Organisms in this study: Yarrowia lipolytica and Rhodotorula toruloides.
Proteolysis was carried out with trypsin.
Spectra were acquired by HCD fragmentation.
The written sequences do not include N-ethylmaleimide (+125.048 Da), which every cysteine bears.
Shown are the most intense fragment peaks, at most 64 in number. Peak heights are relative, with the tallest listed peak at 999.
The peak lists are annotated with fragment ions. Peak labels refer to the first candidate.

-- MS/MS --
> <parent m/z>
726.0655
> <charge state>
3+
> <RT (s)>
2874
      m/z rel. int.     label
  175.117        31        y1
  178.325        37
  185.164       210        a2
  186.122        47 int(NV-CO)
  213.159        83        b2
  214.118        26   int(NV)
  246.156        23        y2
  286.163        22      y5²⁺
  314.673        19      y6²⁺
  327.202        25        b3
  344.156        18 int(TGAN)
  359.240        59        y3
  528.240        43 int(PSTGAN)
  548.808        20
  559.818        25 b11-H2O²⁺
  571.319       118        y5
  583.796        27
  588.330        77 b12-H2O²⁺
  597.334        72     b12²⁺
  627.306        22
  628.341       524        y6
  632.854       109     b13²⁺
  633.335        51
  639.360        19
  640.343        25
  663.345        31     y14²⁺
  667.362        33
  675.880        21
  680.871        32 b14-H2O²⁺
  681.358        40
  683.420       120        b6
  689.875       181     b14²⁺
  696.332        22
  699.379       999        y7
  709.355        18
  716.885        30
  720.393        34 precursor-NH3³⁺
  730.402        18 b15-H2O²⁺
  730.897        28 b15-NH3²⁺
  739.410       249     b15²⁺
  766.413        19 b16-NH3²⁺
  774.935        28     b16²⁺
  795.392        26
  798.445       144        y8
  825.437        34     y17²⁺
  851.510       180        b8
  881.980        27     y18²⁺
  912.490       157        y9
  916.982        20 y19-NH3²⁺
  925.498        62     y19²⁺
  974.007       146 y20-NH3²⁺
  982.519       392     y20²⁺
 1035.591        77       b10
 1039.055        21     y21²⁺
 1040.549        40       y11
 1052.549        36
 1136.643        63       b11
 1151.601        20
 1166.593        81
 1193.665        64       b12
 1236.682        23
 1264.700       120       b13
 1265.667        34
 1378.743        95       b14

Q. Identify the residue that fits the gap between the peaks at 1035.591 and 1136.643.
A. Gap: 101.052 | Match: threonine (T) | Residue mass: 101.048

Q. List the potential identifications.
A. VINSLRPAPSTGANVAGPDIAR - 99%

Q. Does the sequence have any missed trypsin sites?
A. Zero.

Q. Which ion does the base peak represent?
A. At m/z 699.379: y7, corresponding to the last 7 residues (AGPDIAR), charge 1+.